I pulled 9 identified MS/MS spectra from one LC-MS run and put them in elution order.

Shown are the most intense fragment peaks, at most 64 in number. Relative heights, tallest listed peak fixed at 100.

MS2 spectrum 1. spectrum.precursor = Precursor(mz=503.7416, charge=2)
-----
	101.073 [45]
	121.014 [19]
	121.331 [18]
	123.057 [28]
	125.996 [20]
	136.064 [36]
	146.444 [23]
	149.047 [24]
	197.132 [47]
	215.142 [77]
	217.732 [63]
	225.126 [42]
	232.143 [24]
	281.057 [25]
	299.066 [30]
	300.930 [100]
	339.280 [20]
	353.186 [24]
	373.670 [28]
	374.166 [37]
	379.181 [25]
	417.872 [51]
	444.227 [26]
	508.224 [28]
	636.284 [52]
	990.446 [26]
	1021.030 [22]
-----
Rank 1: ELQQEM(+15.99)GR [confident]
Ion assignments: 215.14 -> a2 | 636.28 -> y5 | 225.13 -> b2-H2O | 374.17 -> y6-NH3^2 | 508.22 -> y4 | 373.67 -> y6-H2O^2 | 379.18 -> y3 | 353.19 -> b3-H2O | 232.14 -> y2

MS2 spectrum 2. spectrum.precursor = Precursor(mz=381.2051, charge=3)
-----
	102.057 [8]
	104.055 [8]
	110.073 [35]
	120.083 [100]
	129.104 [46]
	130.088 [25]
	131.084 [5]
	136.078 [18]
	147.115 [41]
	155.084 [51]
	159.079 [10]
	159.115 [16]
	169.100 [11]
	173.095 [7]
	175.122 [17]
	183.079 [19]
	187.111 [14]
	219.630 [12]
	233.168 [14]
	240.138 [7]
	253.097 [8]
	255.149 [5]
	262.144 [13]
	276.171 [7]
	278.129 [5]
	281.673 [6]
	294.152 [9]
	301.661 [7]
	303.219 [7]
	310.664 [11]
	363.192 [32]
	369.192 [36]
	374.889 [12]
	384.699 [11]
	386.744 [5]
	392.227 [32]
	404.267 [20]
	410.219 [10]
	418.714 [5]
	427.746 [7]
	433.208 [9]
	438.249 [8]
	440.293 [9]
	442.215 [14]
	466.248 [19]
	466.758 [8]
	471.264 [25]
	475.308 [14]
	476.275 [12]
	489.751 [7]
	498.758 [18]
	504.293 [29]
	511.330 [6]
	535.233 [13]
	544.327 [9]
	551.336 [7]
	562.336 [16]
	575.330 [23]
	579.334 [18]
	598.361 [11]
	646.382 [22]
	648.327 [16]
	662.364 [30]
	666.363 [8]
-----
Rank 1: EASAHGIITDK [confident]
Ion assignments: 129.10 -> y1-H2O | 147.12 -> y1 | 110.07 -> imm H | 392.23 -> y7^2 | 363.19 -> y3 | 130.09 -> y1-NH3 | 471.26 -> y9^2 | 646.38 -> y6 | 183.08 -> b2-H2O | 262.14 -> y2 | 535.23 -> b6-H2O | 476.28 -> y4 | 102.06 -> a1 | 427.75 -> y8^2 | 173.10 -> a2

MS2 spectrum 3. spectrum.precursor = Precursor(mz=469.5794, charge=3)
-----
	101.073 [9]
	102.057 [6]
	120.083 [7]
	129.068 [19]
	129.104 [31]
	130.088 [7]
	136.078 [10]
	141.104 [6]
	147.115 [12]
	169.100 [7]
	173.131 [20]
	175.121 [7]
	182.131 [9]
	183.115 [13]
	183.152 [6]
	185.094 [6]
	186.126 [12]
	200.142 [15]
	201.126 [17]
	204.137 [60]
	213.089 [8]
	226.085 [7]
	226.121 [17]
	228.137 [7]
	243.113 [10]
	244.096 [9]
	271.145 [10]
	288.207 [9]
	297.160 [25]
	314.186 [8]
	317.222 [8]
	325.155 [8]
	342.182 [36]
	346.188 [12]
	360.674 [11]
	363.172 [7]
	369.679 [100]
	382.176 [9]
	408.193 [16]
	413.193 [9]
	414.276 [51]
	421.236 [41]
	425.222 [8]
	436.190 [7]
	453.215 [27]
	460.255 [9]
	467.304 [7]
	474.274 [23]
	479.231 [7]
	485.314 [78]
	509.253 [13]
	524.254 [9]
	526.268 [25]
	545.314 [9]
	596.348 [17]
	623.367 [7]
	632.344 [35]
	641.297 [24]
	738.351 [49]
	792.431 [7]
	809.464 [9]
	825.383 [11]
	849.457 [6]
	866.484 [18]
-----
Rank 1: KLGVAGENEYNGR [probable]
Ion assignments: 509.25 -> y4 | 346.19 -> y3 | 136.08 -> imm Y | 175.12 -> y1 | 141.10 -> b3-H2O^2

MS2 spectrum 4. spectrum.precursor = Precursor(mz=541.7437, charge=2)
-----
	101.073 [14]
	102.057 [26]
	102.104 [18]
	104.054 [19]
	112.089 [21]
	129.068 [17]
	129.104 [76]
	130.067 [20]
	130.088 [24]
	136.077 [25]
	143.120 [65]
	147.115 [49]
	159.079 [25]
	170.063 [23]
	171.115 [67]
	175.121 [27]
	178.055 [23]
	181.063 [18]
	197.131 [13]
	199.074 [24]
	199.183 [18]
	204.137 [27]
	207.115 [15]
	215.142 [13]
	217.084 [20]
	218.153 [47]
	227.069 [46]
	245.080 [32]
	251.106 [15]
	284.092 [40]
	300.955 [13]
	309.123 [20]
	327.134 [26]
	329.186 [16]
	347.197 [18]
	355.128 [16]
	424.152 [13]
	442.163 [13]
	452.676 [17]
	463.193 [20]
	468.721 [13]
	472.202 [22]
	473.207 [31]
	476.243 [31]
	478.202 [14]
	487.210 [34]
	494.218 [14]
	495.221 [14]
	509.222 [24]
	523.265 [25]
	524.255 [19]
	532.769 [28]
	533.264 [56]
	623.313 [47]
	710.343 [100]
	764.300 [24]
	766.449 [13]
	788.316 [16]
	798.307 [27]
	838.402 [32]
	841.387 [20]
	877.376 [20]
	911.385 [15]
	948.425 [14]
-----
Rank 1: EDGASFEEAK [confident]
Ion assignments: 710.34 -> y6 | 129.10 -> y1-H2O | 147.12 -> y1 | 218.15 -> y2 | 623.31 -> y5 | 227.07 -> b2-H2O | 284.09 -> b3-H2O | 245.08 -> b2 | 838.40 -> y8 | 476.24 -> y4 | 102.06 -> a1 | 130.09 -> y1-NH3 | 217.08 -> a2 | 347.20 -> y3 | 329.19 -> y3-H2O | 355.13 -> b4-H2O | 442.16 -> b5-H2O

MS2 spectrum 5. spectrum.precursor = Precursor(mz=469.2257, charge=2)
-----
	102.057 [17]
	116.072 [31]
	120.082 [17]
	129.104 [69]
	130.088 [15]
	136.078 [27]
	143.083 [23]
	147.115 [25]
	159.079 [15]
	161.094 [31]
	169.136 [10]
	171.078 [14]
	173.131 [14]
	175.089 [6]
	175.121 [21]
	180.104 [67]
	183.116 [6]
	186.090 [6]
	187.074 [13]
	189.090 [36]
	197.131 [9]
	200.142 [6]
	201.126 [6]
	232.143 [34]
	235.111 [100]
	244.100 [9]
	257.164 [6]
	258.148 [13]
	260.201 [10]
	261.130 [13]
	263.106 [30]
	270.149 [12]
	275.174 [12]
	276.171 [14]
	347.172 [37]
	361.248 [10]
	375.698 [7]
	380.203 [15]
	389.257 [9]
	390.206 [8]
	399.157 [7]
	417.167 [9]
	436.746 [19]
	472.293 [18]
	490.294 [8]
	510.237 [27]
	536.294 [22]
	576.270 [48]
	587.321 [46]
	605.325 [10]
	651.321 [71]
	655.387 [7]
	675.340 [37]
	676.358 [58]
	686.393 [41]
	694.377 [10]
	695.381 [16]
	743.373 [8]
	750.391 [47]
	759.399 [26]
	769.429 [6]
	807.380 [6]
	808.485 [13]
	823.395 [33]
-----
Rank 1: DFVGEDQK [confident]
Ion assignments: 235.11 -> a2 | 129.10 -> y1-H2O | 576.27 -> y5 | 675.34 -> y6 | 263.11 -> b2 | 147.12 -> y1 | 102.06 -> imm E | 120.08 -> imm F | 130.09 -> y1-NH3 | 258.15 -> y2-NH3 | 275.17 -> y2 | 390.21 -> y3 | 257.16 -> y2-H2O

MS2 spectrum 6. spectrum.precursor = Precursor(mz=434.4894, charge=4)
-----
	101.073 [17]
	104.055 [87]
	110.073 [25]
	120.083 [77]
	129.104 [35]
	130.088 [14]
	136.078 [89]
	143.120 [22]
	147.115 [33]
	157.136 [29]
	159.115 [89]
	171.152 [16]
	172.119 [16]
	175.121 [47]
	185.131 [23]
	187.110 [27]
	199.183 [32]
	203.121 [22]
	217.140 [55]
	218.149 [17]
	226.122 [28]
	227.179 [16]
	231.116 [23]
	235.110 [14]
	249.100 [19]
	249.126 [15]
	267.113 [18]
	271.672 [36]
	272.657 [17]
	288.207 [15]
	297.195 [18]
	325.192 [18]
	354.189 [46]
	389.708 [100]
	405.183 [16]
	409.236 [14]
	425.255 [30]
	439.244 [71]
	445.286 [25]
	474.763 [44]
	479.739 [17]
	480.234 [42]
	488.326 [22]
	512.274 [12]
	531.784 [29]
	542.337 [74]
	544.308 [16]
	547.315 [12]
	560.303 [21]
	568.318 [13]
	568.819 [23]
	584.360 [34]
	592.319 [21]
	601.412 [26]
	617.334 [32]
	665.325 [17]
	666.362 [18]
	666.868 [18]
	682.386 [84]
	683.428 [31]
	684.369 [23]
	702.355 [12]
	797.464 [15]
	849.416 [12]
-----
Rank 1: HGVIHYAVANMPGAVAK [confident]
Ion assignments: 389.71 -> b7^2 | 136.08 -> imm Y | 159.12 -> y3^2 | 104.06 -> imm M | 542.34 -> y6 | 439.24 -> b8^2 | 354.19 -> b6^2 | 474.76 -> b9^2 | 271.67 -> y6^2 | 129.10 -> y1-H2O | 147.12 -> y1 | 531.78 -> b10^2 | 226.12 -> int(PGA) | 110.07 -> imm H | 445.29 -> y5 | 325.19 -> int(PGAV) | 272.66 -> b5^2 | 544.31 -> b5 | 130.09 -> y1-NH3 | 235.11 -> int(YA)

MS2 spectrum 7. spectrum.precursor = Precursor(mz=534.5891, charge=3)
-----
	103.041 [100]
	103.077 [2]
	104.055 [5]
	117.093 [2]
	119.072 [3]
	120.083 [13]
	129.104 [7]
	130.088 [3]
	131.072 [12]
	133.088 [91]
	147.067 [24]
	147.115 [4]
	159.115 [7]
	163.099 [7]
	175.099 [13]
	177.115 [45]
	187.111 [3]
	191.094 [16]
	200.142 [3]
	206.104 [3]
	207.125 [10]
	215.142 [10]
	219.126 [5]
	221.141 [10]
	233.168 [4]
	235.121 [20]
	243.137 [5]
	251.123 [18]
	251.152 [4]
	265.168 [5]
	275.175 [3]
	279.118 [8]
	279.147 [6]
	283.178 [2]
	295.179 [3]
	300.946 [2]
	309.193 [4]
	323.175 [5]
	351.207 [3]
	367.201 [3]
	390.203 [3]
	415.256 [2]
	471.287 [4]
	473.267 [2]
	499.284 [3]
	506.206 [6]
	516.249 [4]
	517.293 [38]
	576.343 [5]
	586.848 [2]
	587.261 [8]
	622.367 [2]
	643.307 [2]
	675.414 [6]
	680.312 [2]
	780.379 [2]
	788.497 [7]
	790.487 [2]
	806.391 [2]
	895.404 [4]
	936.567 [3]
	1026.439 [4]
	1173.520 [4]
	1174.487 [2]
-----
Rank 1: IESVFMDHYEGFK [probable]
Ion assignments: 120.08 -> imm F | 215.14 -> a2 | 587.26 -> y9^2 | 129.10 -> y1-H2O | 243.14 -> b2 | 104.06 -> imm M | 147.12 -> y1 | 1173.52 -> y9 | 1026.44 -> y8 | 895.40 -> y7 | 130.09 -> y1-NH3 | 351.21 -> y3 | 680.31 -> y11^2 | 780.38 -> y6

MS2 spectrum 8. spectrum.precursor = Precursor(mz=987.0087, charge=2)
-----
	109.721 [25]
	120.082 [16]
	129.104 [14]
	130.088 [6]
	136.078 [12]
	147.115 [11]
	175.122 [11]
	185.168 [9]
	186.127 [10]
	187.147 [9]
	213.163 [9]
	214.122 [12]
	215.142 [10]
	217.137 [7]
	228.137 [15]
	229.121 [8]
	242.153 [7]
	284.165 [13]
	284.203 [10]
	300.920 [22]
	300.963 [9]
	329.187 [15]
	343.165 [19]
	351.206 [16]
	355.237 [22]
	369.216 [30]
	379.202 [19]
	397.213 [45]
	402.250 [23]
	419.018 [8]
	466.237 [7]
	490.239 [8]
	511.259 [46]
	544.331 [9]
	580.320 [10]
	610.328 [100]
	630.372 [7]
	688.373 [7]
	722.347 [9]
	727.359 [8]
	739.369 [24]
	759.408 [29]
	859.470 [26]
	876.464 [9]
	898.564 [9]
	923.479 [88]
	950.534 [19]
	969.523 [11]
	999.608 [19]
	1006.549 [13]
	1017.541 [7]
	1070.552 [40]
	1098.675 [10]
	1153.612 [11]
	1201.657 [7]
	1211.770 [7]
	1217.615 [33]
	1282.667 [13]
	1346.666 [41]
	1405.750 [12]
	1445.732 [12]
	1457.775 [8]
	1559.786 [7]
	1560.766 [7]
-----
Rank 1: QATINVEFFPVM(+15.99)AGSAFK [confident]
Ion assignments: 610.33 -> b6-NH3 | 923.48 -> y9 | 511.26 -> b5-NH3 | 397.21 -> b4-NH3 | 1346.67 -> y12 | 1070.55 -> y10 | 1217.62 -> y11 | 739.37 -> b7-NH3 | 343.17 -> int(NVE) | 120.08 -> imm F | 228.14 -> int(IN) | 329.19 -> int(TIN) | 129.10 -> y1-H2O | 1282.67 -> y12-CH4SO | 1006.55 -> y10-CH4SO | 214.12 -> int(NV) | 1445.73 -> y13 | 147.12 -> y1 | 215.14 -> int(TI) | 580.32 -> y6 | 186.13 -> int(NV-CO) | 187.15 -> int(TI-CO) | 229.12 -> int(VE) | 490.24 -> int(NVEF) | 727.36 -> y7 | 1559.79 -> y14 | 130.09 -> y1-NH3

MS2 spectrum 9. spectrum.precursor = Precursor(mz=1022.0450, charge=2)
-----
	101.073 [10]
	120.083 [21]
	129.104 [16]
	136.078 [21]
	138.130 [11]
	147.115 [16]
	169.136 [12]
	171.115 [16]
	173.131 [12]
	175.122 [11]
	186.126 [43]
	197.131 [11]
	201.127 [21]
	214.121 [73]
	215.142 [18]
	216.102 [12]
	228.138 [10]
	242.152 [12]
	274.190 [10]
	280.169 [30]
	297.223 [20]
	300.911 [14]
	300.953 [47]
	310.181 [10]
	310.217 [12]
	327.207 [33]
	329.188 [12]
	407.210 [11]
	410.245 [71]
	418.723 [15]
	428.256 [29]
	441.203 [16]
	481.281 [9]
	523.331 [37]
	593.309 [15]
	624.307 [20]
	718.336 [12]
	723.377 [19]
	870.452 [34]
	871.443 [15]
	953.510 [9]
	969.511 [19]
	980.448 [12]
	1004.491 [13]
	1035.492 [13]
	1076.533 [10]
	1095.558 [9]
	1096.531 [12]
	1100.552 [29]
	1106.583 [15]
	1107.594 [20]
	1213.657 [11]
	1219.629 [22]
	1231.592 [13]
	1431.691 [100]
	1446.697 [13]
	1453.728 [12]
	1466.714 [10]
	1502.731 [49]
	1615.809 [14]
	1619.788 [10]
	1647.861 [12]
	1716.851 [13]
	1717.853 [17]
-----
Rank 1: NVITIAPDALLEEAADTMR [probable]
Ion assignments: 1431.69 -> y13 | 214.12 -> b2 | 410.25 -> b4-H2O | 1502.73 -> y14 | 186.13 -> a2 | 523.33 -> b5-H2O | 327.21 -> b3 | 428.26 -> b4 | 1219.63 -> y11 | 1717.85 -> y16 13C | 1615.81 -> y15 | 1716.85 -> y16 | 1035.49 -> y9 | 175.12 -> y1 | 407.21 -> y3 | 310.18 -> b3-NH3

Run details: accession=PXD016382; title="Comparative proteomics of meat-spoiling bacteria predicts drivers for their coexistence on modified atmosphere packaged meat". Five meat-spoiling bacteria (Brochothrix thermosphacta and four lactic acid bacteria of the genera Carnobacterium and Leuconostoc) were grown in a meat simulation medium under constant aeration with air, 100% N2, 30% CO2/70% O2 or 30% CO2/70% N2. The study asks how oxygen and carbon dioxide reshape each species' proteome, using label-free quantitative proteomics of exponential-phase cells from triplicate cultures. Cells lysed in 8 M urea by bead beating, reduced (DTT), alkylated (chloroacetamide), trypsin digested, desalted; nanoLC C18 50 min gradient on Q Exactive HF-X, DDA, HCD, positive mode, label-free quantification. Sample conditions: material: bacterial cells; medium: meat simulation medium; time: exponential growth phase. The enzyme used for digestion was trypsin. MS/MS on Q Exactive HF-X, fragmentation by HCD.